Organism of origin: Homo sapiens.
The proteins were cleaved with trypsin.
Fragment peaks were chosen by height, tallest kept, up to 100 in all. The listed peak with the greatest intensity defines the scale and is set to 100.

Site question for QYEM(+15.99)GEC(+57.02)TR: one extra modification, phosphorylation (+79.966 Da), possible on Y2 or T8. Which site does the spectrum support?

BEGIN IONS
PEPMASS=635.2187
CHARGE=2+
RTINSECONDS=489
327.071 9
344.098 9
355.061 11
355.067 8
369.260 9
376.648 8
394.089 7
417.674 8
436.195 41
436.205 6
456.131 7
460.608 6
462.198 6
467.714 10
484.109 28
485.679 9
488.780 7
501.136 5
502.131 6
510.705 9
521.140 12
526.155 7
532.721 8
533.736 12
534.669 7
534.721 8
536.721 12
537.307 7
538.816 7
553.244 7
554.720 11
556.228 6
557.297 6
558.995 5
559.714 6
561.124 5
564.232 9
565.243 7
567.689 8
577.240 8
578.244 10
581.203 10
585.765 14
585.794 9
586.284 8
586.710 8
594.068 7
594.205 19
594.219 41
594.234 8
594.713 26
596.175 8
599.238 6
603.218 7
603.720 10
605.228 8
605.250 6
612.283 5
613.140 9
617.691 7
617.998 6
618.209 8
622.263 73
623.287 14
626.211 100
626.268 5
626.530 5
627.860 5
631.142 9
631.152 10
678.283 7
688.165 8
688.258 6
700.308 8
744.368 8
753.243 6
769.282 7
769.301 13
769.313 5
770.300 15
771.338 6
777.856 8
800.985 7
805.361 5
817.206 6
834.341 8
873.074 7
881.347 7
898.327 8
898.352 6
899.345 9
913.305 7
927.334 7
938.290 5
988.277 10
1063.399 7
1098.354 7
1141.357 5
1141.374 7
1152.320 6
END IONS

The modified site is Y2, giving QY(+79.97)EM(+15.99)GEC(+57.02)TR. Y2 fits y3 at 436.195, y5 at 622.263 and y6 at 769.301; the alternative, T8, fails to.

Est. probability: 0.99
Assigned peaks:
344.098	a2
355.067	b2-NH3
436.195	y3
484.109	b3-NH3
501.136	b3
565.243	y4
603.218	p-CH4SO^2
605.228	y5-NH3
622.263	y5
626.211	p-H2O^2
631.142	b4-NH3
688.165	b5-NH3
769.301	y6
817.206	b6-NH3
834.341	y7-CH4SO
898.327	y7
1141.374	y8